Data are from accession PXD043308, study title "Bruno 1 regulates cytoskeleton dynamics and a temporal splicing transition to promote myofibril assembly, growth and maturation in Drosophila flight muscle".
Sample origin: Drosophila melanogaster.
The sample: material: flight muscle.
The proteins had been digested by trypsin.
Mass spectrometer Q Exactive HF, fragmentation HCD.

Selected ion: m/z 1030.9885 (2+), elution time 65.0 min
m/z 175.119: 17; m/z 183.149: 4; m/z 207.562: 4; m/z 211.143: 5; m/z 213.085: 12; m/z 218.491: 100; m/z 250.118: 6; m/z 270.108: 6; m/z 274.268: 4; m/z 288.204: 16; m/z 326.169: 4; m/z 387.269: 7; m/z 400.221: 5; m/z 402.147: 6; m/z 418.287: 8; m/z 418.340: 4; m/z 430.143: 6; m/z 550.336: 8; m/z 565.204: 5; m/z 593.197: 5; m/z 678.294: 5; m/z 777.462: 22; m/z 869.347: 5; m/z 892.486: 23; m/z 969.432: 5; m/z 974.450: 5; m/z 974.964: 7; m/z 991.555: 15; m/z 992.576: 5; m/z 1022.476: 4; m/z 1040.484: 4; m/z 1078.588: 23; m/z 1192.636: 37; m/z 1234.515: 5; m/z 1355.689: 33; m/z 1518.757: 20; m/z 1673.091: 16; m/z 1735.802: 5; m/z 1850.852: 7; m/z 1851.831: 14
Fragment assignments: 175.119 y1+; 183.149 a2+; 211.143 b2+; 213.085 internal PD; 270.108 internal PDG; 288.204 y2+; 326.169 b3+; 387.269 y3+; 550.336 y4+; 777.462 y6+; 869.347 b7+; 892.486 y7+; 974.450 y16++; 991.555 y8+; 1022.476 p-NH3++; 1078.588 y9+; 1192.636 y10+; 1355.689 y11+; 1518.757 y12+; 1735.802 y14+; 1850.852 y15+
Match: LPDGC[+57.0215]YYNSVDNLYVIR - 0.99
Modified residues: carbamidomethylation on C5 | Calculated mass: 2059.9673 Da | Explained intensity: 56% | Cleavages seen: 14 of 16 | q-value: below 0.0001 | Protein: LD40450p (Dmel\CG11309, Q9VP51) | Taxon: Drosophila melanogaster | Neutral mass: 2059.962 Da | Residues the ladder does not order: G4-C5, N12-L13